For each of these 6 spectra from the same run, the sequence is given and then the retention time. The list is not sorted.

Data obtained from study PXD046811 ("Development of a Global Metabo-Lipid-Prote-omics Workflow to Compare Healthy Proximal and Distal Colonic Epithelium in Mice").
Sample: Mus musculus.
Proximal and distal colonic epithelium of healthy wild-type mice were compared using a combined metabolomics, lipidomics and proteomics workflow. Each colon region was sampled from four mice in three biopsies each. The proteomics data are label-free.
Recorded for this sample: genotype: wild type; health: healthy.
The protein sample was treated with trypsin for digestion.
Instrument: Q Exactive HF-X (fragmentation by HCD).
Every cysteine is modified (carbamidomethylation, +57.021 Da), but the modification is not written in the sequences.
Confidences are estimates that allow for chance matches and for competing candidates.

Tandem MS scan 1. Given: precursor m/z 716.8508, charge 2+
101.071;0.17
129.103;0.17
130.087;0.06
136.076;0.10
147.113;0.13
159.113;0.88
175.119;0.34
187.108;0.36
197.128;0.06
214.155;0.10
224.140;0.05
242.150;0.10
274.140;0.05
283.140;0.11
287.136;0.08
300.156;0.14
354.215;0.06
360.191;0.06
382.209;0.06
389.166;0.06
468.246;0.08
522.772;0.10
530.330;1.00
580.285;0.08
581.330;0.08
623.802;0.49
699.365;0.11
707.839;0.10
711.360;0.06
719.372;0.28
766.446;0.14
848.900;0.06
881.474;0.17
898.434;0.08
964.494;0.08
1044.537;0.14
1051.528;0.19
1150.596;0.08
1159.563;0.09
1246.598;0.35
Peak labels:
- y1 +K, 147.113
- y4 +SSF, 468.246
- y5 +L, 581.330
- y7 +GK, 766.446
- y8 +D, 881.474
- y9 +Y, 1044.537
- y9++, 522.772
- y10 +D, 1159.563
- y10++, 580.285
- y11 +S, 1246.598
- y11++, 623.802
- b2 +SV, 187.108
- b3 +S, 274.140
- b4 +D, 389.166
- y1-H2O, 129.103
- y1-NH3, 130.087
- a2, 159.113
- immonium Y, 136.076
Best candidate: SVSDYDGKLSSFK
Match confidence: firm, 99%
Other candidates: none
Apparently also in the isolation window: GPQVSSSLNLDTSK (2+, m/z 716.87): b3 283.140, b4 382.209, y9 964.494, y10 1051.528, y11 1150.596
tR = 57.2 min

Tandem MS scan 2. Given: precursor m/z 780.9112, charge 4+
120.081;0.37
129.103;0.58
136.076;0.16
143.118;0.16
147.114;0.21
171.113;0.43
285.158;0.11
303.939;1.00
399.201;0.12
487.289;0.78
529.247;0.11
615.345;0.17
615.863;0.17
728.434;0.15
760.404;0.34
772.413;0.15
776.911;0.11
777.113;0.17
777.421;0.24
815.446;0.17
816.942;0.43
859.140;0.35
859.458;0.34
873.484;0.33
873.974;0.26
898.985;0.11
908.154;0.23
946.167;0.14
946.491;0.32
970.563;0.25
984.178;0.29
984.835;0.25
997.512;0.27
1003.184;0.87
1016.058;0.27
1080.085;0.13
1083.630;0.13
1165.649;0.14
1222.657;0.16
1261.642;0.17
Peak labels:
- y1 +K, 147.114
- y5, 487.289
- y6 +Q, 615.345
- y7 +L, 728.434
- y9 +NK, 970.563
- y11++ +FI, 615.863
- y13++ +CE, 760.404
- y14++ +L, 816.942
- y15++ +I, 873.484
- y18++ +DGI, 1016.058
- y19++ +K, 1080.085
- y21+++ +GL, 777.113
- y22++ +D, 1222.657
- y22+++, 815.446
- y23+++ +M, 859.140
- y24+++ +F, 908.154
- y25+++ +N, 946.167
- y26+++ +N, 984.178
- y27+++ +G, 1003.184
- b2 +IG, 171.113
- b3 +N, 285.158
- b4 +N, 399.201
- y1-H2O, 129.103
- b5-NH3, 529.247
- a2, 143.118
- immonium F, 120.081
Best candidate: IGNNFMDGLKDGIILCEFINKLQPGSVK
Match confidence: firm, 99%
Other candidates: none
tR = 120.8 min

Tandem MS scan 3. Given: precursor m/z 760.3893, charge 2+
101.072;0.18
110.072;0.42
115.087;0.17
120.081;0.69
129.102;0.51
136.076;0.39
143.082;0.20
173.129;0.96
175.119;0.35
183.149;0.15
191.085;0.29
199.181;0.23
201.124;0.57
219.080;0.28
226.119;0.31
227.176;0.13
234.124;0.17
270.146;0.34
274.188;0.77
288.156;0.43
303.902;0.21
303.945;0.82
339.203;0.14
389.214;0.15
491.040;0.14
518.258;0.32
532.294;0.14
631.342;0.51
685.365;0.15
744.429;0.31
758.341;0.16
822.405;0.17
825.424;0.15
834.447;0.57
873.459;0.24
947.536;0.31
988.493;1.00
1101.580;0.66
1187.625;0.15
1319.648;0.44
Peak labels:
- y1 +R, 175.119
- y2 +V, 274.188
- y3 +D, 389.214
- y4 +E, 518.258
- y5 +L, 631.342
- y6 +I, 744.429
- y8 +DE, 988.493
- y9 +L, 1101.580
- y11 +SM, 1319.648
- b2 +SL, 201.124
- b3 +S, 288.156
- b3-H2O, 270.146
- b7-H2O, 758.341
- a2, 173.129
- int. SM-CO, 191.085
- int. IL-CO, 199.181
- int. SM, 219.080
- int. IL, 227.176
Best candidate: SLSMLDEILEDVR
Match confidence: firm, 99%
Other candidates: none
tR = 119.4 min

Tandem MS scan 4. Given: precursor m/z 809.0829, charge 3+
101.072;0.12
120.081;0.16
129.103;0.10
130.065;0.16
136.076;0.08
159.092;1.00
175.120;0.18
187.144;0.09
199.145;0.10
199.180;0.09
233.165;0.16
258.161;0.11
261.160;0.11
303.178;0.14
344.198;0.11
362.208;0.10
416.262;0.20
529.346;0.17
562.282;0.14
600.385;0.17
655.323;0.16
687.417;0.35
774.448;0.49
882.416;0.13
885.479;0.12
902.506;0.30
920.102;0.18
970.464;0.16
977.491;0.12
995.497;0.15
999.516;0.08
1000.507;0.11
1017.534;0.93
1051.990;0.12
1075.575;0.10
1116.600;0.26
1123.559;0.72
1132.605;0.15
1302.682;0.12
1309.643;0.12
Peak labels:
- y1 +R, 175.120
- y2 +Q, 303.178
- y3 +L, 416.262
- y4 +L, 529.346
- y5 +A, 600.385
- y6 +S, 687.417
- y7 +S, 774.448
- y8 +Q, 902.506
- y9 +D, 1017.534
- y10 +V, 1116.600
- y11 +W, 1302.682
- b8, 882.416
- b9 +L, 995.497
- b10 +Q, 1123.559
- b10++, 562.282
- b11 +W, 1309.643
- b11++, 655.323
- y8-NH3, 885.479
- y9-H2O, 999.516
- y9-NH3, 1000.507
- b9-H2O, 977.491
- a2, 199.180
- immonium Q, 101.072
- immonium W, 159.092
Best candidate: ILNAHMDSLQWVDQSSALLQR
Match confidence: firm, 99%
Other candidates: none
tR = 97.6 min

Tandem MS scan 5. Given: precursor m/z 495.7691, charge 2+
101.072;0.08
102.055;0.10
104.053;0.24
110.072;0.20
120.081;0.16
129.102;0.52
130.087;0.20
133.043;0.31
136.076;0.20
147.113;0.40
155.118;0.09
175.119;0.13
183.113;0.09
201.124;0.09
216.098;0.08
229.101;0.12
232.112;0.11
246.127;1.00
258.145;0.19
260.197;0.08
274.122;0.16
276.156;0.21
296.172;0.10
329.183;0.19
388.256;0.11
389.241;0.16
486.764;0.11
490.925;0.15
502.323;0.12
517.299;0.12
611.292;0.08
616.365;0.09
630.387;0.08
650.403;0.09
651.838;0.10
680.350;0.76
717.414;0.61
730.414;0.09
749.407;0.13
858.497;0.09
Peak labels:
- y1 +K, 147.113
- y2 +E, 276.156
- y3 +I, 389.241
- y4 +L, 502.323
- y5 +N, 616.365
- y6 +T, 717.414
- b2 +CL, 274.122
- y1-H2O, 129.102
- y1-NH3, 130.087
- y2-H2O, 258.145
- a1, 133.043
- a2, 246.127
- precursor-H2O++, 486.764
- int. TN, 216.098
- int. LTN, 329.183
- immonium E, 102.055
Best candidate: CLTNLIEK
Match confidence: firm, 99%
Other candidates: none
tR = 65.2 min

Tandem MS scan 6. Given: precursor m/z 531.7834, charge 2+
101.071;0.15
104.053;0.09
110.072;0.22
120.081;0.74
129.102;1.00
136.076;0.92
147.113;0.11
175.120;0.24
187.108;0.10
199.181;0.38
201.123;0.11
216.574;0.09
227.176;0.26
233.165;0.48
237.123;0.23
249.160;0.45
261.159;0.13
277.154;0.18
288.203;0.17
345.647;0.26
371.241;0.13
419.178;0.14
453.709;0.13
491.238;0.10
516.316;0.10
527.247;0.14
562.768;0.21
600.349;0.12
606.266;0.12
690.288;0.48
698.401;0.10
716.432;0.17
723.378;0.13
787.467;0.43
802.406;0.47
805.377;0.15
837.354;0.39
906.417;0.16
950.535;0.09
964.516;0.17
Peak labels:
- y1 +R, 175.120
- y2 +L, 288.203
- y5 +TNP, 600.349
- y7 +SD, 802.406
- b2 +FL, 261.159
- a2, 233.165
- immonium F, 120.081
Best candidate: FLSDTNPLR
Match confidence: firm, 99%
Other candidates: none
tR = 65.2 min